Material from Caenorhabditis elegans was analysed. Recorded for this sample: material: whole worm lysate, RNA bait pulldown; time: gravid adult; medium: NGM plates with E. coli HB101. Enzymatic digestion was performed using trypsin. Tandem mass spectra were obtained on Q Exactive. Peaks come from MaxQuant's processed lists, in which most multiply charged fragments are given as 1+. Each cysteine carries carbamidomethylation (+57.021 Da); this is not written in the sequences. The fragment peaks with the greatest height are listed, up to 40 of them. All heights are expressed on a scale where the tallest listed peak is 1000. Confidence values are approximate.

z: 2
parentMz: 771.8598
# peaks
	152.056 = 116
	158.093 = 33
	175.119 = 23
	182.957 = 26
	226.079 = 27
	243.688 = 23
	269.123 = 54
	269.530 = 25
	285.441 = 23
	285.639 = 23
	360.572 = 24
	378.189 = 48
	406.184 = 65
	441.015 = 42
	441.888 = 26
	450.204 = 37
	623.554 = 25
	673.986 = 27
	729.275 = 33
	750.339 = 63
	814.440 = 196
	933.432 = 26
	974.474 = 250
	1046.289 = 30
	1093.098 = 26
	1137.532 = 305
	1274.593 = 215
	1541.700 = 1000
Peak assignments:
y1-NH3	158.093
y1	175.119
b2	269.123
a3	378.189
b3	406.184
b5	729.275
y7	814.440
y8	974.474
y9	1137.532
y10	1274.593
Match: [Delta:H(2)C(2)]-NQHYCPTVNVER (very weak, 35%)
Observed mass: 1541.705 Da